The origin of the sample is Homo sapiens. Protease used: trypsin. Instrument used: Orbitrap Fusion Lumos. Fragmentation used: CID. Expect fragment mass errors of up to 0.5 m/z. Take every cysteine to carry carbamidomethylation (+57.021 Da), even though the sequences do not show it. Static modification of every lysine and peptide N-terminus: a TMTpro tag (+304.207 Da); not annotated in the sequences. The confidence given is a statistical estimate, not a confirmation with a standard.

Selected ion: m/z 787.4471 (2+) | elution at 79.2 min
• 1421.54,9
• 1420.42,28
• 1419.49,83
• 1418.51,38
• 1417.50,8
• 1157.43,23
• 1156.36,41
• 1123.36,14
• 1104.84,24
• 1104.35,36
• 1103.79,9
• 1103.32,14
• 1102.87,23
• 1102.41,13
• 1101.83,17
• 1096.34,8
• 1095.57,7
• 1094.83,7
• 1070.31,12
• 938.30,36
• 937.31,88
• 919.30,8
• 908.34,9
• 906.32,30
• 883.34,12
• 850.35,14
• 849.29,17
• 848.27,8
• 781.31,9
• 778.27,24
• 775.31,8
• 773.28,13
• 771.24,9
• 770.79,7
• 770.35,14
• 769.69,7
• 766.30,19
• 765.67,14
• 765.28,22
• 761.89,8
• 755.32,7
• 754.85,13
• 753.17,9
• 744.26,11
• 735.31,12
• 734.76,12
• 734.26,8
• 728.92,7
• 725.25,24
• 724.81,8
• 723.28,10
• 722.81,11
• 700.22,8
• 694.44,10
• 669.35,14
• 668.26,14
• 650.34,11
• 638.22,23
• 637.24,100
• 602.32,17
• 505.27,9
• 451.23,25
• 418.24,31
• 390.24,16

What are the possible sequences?
ISYGPDWK
How sure: 99%
Alternatives: nothing close

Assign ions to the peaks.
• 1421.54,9 ?
• 1420.42,28 ?
• 1419.49,83 ?
• 1418.51,38 ?
• 1417.50,8 ?
• 1157.43,23 y7 iso1
• 1156.36,41 y7
• 1123.36,14 b7
• 1104.84,24 ?
• 1104.35,36 ?
• 1103.79,9 ?
• 1103.32,14 ?
• 1102.87,23 ?
• 1102.41,13 ?
• 1101.83,17 ?
• 1096.34,8 ?
• 1095.57,7 a7
• 1094.83,7 ?
• 1070.31,12 ?
• 938.30,36 b6 iso1
• 937.31,88 b6
• 919.30,8 b6-H2O
• 908.34,9 ?
• 906.32,30 y5
• 883.34,12 ?
• 850.35,14 ?
• 849.29,17 y4
• 848.27,8 ?
• 781.31,9 ?
• 778.27,24 parent-H2O^2+
• 775.31,8 ?
• 773.28,13 ?
• 771.24,9 ?
• 770.79,7 ?
• 770.35,14 ?
• 769.69,7 ?
• 766.30,19 ?
• 765.67,14 ?
• 765.28,22 ?
• 761.89,8 ?
• 755.32,7 ?
• 754.85,13 ?
• 753.17,9 ?
• 744.26,11 ?
• 735.31,12 ?
• 734.76,12 ?
• 734.26,8 y3-H2O
• 728.92,7 ?
• 725.25,24 b4
• 724.81,8 ?
• 723.28,10 ?
• 722.81,11 ?
• 700.22,8 ?
• 694.44,10 ?
• 669.35,14 ?
• 668.26,14 b3
• 650.34,11 ?
• 638.22,23 y2 iso1
• 637.24,100 y2
• 602.32,17 ?
• 505.27,9 b2
• 451.23,25 y1
• 418.24,31 b1
• 390.24,16 a1

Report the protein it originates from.
Beta-hexosaminidase subunit alpha (HEXA, P06865), residues 425 to 432.